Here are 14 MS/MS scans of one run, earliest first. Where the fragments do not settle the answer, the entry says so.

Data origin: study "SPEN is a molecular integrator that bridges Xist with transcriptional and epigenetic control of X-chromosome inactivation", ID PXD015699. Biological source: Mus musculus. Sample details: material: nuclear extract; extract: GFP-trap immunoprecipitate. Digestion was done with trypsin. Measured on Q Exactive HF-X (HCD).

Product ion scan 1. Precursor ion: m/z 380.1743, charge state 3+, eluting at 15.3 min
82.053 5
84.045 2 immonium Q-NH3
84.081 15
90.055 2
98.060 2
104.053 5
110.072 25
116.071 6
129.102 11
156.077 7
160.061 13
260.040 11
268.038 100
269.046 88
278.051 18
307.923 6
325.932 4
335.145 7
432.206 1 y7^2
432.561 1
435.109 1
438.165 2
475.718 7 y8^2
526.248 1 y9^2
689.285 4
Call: STSSDRQDSR, moderate, 80%

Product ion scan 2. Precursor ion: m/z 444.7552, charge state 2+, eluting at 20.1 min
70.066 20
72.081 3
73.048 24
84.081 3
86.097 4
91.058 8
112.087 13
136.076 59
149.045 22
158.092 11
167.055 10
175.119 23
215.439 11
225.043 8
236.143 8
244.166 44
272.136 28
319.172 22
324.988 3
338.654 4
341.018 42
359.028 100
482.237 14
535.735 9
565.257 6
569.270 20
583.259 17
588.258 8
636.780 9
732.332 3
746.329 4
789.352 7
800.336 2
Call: unidentified
Seems to contain ions of: RDRDGYSYGSR [z=3] - 175.119: y1 | 272.136: b2 | 319.172: y3 | 482.237: y4 | 569.270: y5 | 732.332: y6 | 789.352: y7

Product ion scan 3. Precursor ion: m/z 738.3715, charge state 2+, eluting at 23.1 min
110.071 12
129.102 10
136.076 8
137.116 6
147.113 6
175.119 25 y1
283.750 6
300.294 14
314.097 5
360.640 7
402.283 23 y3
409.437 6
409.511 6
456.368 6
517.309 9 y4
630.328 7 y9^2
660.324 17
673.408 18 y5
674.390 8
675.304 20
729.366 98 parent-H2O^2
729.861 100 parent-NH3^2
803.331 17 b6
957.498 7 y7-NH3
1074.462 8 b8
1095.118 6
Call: SEREWDRDKVR, high, 90%
Molecular formula: C61H98N22O21 | Explained intensity: 69% | Bond coverage: 5 of 10 | Source protein: Apoptotic chromatin condensation inducer in the nucleus (Acin1, Q9JIX8) | Residues the ladder does not order: S1-E2, R3-D6, K9-V10

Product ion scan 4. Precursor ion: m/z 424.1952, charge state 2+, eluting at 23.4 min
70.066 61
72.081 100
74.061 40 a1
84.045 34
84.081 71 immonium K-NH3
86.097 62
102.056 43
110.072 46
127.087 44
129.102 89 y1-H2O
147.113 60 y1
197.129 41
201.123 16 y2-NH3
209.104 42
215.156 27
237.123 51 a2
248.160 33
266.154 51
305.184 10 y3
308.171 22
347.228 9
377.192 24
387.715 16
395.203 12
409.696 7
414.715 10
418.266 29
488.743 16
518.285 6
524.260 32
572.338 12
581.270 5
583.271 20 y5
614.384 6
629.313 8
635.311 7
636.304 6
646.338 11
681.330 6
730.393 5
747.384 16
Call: TYYDSAK, very low, 30%

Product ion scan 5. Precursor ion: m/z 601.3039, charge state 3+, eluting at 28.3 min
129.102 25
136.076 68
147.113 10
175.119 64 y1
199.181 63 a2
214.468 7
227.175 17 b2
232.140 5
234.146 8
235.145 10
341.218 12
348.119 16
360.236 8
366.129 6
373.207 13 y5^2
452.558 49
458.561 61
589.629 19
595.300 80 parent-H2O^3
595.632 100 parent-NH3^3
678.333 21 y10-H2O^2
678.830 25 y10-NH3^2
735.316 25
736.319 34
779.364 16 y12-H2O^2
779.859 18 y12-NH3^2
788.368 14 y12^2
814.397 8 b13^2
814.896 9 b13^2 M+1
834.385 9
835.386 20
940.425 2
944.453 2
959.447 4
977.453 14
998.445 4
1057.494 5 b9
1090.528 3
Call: LISDPMERDRERER, low, 50%

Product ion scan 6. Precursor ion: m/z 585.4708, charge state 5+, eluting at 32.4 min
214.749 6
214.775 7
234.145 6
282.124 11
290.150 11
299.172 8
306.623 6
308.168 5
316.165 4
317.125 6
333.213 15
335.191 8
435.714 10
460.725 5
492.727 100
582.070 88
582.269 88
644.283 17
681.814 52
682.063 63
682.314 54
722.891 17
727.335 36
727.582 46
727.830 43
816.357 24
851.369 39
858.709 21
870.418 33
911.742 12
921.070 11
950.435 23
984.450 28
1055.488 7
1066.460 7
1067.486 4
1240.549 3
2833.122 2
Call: no reliable match

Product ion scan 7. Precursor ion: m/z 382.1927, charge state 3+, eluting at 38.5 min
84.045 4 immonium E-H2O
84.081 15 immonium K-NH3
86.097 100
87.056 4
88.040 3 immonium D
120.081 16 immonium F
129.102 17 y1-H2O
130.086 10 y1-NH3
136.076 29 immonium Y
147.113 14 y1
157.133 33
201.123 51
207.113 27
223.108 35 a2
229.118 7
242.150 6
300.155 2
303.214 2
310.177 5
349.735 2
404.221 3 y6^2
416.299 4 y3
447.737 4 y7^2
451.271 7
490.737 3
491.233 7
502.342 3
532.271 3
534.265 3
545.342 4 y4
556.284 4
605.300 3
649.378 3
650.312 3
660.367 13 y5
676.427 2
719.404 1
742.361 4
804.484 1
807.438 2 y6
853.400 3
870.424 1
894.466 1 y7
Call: SYSFDEVR[Methyl]K, very high, 98%
Molecular formula: C51H77N13O17 | Explained intensity: 37% | Bond coverage: 6 of 8 | Source protein: Nicotinamide phosphoribosyltransferase (Nampt, Q99KQ4) | Residues the ladder does not order: S1-Y2, V7-R8

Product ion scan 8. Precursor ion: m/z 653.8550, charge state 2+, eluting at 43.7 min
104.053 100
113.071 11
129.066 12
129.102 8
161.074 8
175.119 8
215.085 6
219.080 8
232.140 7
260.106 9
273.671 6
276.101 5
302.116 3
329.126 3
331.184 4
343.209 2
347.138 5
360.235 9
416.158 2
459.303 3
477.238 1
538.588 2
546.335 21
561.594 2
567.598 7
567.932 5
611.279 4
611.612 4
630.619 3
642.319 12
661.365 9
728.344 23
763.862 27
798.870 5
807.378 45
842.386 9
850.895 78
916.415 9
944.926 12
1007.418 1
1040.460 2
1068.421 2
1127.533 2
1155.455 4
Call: not identified

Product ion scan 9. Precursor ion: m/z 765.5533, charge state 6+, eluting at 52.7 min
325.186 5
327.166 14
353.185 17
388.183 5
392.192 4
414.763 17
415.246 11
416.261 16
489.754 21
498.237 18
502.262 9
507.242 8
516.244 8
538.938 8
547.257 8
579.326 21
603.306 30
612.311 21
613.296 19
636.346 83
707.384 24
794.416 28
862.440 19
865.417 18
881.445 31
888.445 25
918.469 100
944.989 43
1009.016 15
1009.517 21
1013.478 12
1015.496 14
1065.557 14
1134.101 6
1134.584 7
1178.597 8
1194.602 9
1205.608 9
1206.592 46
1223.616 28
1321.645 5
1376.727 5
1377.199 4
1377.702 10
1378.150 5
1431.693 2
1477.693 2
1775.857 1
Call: unassigned

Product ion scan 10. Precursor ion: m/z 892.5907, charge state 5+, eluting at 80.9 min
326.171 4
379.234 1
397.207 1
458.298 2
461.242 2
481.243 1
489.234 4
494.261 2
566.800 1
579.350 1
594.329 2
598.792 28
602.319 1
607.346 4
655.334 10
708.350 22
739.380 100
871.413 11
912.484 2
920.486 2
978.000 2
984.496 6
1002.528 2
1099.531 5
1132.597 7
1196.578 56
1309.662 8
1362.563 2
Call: unassigned

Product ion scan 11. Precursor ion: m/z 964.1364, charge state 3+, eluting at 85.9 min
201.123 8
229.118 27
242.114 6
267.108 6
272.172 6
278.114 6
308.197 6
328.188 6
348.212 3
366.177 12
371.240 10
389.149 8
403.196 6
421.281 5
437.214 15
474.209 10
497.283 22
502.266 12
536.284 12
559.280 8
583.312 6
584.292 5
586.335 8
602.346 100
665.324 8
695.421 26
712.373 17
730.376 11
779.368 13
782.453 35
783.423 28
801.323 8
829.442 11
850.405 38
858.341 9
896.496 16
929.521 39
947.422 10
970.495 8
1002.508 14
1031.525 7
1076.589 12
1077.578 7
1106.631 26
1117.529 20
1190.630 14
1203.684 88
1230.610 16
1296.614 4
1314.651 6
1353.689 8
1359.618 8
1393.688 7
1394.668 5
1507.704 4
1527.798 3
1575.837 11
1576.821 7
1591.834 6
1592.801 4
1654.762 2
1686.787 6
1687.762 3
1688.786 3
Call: not identified
Seems to contain ions of: VEVPGTFVGPPSM[Oxidation]PSGMPPLLASQPQPR [z=3] - 229.118: b2 | 272.172: y2 | 328.188: b3 | 497.283: y4 | 583.312: b6 | 712.373: y6 | 730.376: b7 | 829.442: b8 | 896.496: y8 | 1106.631: y10 | 1203.684: y11 | 1575.837: y15 | 1686.787: b17

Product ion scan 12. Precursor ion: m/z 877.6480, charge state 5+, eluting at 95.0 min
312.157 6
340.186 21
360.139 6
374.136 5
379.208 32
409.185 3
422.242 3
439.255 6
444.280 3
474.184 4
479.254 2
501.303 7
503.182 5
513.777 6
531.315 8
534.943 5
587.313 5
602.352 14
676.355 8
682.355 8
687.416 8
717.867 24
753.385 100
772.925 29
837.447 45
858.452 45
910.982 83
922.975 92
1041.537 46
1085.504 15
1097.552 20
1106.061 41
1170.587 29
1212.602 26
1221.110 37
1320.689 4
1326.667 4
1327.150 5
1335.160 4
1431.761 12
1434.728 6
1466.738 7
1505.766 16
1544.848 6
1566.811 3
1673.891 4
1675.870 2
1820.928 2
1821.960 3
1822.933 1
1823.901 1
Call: not identified

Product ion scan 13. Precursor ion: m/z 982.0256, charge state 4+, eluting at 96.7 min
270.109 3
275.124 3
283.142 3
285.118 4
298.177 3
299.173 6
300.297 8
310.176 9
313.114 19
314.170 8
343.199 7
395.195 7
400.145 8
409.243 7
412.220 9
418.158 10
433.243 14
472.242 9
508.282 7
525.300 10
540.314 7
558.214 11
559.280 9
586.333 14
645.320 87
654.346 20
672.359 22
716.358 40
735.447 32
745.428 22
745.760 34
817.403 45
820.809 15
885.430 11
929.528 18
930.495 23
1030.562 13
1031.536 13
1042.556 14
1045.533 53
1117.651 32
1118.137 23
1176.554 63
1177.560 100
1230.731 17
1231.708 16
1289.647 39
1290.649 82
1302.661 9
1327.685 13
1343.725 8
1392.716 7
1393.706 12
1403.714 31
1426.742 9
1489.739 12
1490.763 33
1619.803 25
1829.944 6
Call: no confident match

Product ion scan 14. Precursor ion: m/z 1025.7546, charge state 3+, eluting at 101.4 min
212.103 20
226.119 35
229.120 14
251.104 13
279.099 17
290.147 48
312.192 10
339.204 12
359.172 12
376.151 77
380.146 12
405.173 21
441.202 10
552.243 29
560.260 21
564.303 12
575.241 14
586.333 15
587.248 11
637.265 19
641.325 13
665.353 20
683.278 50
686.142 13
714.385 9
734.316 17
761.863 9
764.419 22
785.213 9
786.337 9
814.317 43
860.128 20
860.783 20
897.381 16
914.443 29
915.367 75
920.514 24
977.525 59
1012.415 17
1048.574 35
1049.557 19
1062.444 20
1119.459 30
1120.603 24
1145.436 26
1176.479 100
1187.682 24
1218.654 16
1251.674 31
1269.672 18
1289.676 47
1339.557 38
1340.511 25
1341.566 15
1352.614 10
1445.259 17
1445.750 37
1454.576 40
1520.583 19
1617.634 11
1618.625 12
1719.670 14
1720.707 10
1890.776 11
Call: no confident match